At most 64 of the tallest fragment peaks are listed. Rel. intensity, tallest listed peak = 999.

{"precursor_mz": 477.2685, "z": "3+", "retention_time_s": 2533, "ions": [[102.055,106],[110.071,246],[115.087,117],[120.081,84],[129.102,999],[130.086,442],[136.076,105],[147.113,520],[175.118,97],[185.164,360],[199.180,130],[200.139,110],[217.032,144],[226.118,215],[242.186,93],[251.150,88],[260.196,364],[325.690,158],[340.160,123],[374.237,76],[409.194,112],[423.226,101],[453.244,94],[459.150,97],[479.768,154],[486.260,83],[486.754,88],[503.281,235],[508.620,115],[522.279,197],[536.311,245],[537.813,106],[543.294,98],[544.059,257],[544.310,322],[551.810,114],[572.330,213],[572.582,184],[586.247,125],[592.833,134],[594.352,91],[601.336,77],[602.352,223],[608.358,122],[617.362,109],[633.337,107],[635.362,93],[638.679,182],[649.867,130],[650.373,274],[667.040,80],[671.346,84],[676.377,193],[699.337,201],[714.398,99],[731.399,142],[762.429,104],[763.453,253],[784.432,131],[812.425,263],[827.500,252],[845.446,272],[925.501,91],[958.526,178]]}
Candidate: IKELSQEVENLK (confidence 0.99)
Molecular formula: C62H108N16O22 | Precursor mass error: +0.9 ppm | Explained intensity: 30% | Bonds covered: 7 of 11 | From protein: Filamin A-interacting protein 1-like (Filip1l, Q6P6L0) | Protein positions: 623-634 | Species: Mus musculus | Measured neutral mass: 1428.784 Da | Order taken from the database: I1-K2, E3-Q6
Fragment annotation:
102.055 imm(E)
129.102 y1-H2O
130.086 y1-NH3
147.113 y1
242.186 b2
260.196 y2
374.237 y3
486.260 y4-NH3
503.281 y4
602.352 y5
633.337 b11-H2O(2+)
731.399 y6

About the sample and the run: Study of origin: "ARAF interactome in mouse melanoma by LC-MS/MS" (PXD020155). The biological material was derived from Mus musculus. Conditions of this sample: strain: NRAS-mutated mouse melanoma cells; material: cultured melanoma cells; medium: HAM F-12 with 10% fetal bovine serum; extract: anti-ARAF immunoprecipitation, on-bead tryptic digest. enzyme=trypsin. Instrument: Q Exactive HF-X; fragmentation: HCD.